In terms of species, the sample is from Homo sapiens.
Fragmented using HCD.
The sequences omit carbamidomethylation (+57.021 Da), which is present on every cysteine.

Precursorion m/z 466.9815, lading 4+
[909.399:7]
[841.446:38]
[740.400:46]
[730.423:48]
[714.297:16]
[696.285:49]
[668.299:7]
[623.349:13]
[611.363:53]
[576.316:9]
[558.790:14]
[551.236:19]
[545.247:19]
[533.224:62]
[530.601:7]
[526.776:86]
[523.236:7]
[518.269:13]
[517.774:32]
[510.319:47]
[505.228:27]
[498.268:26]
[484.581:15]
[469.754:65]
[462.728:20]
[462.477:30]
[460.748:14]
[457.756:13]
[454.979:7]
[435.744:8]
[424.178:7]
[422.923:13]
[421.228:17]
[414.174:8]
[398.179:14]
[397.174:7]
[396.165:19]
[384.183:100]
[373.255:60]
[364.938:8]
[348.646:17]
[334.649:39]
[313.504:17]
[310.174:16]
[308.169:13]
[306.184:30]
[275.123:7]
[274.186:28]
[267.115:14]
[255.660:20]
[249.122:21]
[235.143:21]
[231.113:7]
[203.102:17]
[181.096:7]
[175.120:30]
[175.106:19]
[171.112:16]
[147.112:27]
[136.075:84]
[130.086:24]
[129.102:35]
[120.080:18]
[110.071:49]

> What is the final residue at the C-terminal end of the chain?
It is arginine (R).

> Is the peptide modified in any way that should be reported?
No, nothing to report.

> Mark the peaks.
175.120	y1+ +R
274.186	y2+ +V
373.255	y3+ +V
510.319	y4+ +H
255.660	y4++
611.363	y5+ +T
306.184	y5++
740.400	y6+ +E
841.446	y7+ +T
421.228	y7++
469.754	y8++ +P
313.504	y8+++
498.268	y9++ +G
526.776	y10++ +G
576.316	y11++ +V
484.581	y13+++ +HY
414.174	b3+ +EFH
551.236	b4+ +H
714.297	b5+ +Y
460.748	y8-H2O++
517.774	y10-H2O++
518.269	y10-NH3++
396.165	b3-H2O+
533.224	b4-H2O+
267.115	b4-H2O++
696.285	b5-H2O+
348.646	b5-H2O++
398.179	b6-H2O++
909.399	b8-H2O+
249.122	a2+
523.236	a4+
462.477	precursor-H2O++++
462.728	precursor-NH3++++
275.123	int. HH
110.071	immonium H
120.080	immonium F
136.075	immonium Y

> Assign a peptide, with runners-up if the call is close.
{"EFHHYVGGPTETHVVR": "firm, 99%"}